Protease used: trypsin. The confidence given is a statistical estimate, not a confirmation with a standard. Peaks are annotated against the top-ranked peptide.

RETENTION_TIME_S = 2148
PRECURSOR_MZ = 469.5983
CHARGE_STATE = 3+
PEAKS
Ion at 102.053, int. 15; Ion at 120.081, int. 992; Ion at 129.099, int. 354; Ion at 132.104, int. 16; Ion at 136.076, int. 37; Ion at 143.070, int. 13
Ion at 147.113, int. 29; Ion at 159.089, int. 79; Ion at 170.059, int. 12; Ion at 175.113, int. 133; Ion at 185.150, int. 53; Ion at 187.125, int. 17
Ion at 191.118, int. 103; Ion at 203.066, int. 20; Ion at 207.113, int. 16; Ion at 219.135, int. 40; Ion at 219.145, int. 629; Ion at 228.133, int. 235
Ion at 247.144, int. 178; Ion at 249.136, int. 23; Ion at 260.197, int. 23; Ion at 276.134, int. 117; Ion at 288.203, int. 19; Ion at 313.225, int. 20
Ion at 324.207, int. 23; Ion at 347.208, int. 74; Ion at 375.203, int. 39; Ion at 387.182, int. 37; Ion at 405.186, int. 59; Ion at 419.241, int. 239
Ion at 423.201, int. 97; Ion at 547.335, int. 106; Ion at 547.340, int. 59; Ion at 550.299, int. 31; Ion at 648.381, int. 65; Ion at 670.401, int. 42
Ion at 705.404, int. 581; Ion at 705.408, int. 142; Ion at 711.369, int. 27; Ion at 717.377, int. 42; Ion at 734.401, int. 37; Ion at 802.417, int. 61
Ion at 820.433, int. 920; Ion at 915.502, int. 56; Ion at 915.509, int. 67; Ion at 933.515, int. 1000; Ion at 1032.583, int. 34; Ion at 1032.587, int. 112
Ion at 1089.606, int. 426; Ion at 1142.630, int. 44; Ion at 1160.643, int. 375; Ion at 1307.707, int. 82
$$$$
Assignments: 120.081 (imm F), 228.133 (internal AGV), 247.144 (b2), 276.134 (internal FAG), 347.208 (a4), 375.203 (b4), 419.241 (y3), 547.335 (y4), 648.381 (y5), 705.404 (y6), 802.417 (y7-18), 820.433 (y7), 915.502 (y8-18), 933.515 (y8), 1032.583 (y9), 1089.606 (y10), 1142.630 (y11-18), 1160.643 (y11), 1307.707 (y12)
ID: VFAGVLDGTKPFR [0.99]
Modified residues: none; Precursor error: +0.9 ppm; Share of listed intensity explained: 70%; Bond coverage: 10 of 12; Observed mass: 1405.773 Da